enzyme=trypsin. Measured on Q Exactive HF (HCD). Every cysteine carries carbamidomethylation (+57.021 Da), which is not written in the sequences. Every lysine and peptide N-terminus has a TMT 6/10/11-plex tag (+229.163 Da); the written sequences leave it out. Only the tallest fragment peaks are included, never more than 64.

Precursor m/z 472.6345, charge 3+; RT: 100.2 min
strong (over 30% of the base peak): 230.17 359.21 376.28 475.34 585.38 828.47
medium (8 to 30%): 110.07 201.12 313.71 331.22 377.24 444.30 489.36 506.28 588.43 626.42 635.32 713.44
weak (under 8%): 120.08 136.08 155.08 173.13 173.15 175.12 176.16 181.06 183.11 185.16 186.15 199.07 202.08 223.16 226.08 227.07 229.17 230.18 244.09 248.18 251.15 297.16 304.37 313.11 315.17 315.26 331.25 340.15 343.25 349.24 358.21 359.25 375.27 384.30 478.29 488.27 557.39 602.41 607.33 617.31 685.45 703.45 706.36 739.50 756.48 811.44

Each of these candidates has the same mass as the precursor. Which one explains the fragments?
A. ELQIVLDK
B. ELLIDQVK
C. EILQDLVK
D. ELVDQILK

C
Totals of matched b and y ions: 4 for A, 4 for B, 8 for C and 3 for D.

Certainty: 0.99
Marked peaks: cleaved tag (230.17), internal-QD (244.09), a1 (331.22), b1 (359.21), y1-17 (359.25), y1 (376.28), a2 (444.30), y2 (475.34), a3 (557.39), b3 (585.38), y3 (588.43), y4-18 (685.45), y4 (703.45), b4 (713.44), b5-17 (811.44), b5 (828.47)
Another precursor seems to contribute: FEEAENSLLHLK (4+), giving y2 (489.36), b2 (506.28), y3 (626.42), b3 (635.32), b4 (706.36), y4 (739.50)